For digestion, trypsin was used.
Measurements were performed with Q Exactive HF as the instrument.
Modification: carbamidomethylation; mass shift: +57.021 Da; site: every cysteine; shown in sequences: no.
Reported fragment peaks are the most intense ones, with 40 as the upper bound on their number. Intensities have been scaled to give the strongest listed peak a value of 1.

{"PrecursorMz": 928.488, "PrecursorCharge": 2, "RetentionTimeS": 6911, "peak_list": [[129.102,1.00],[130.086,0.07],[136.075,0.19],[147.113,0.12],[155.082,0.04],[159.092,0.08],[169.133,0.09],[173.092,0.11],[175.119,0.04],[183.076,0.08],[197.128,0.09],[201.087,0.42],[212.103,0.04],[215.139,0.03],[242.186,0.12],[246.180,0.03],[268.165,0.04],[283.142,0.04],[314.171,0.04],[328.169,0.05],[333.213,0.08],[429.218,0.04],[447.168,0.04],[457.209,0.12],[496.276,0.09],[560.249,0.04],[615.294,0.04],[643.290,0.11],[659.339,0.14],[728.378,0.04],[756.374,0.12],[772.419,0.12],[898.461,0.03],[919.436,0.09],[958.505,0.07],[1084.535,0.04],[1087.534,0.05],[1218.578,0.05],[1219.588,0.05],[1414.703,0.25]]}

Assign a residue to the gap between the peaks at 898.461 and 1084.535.
Spacing 186.074 -> tryptophan (W), residue mass 186.079.

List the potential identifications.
{"EAIKPVMEWLYYSVK": "firm, 99%"}

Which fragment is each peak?
147.113 = y1 +K, 246.180 = y2 +V, 333.213 = y3 +S, 496.276 = y4 +Y, 659.339 = y5 +Y, 772.419 = y6 +L, 958.505 = y7 +W, 1087.534 = y8 +E, 1218.578 = y9 +M, 1414.703 = y11 +PV, 201.087 = b2 +EA, 314.171 = b3 +I, 898.461 = b8, 1084.535 = b9 +W, 129.102 = y1-H2O, 130.086 = y1-NH3, 183.076 = b2-H2O, 173.092 = a2, 169.133 = internal-PV-CO, 197.128 = internal-PV, 242.186 = internal-IK, 328.169 = internal-PVM, 447.168 = internal-MEW, 457.209 = internal-PVME, 560.249 = internal-MEWL, 643.290 = internal-PVMEW, 756.374 = internal-PVMEWL, 136.075 = imm. Y, 159.092 = imm. W, 1219.588 = y9 iso1

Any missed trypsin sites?
Zero.

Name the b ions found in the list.
b2, b3, b8 and b9.

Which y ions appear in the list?
y1, y2, y3, y4, y5, y6, y7, y8, y9 and y11.

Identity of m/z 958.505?
m/z 958.505 is y7: the last 7 residues (WLYYSVK), charge 1+.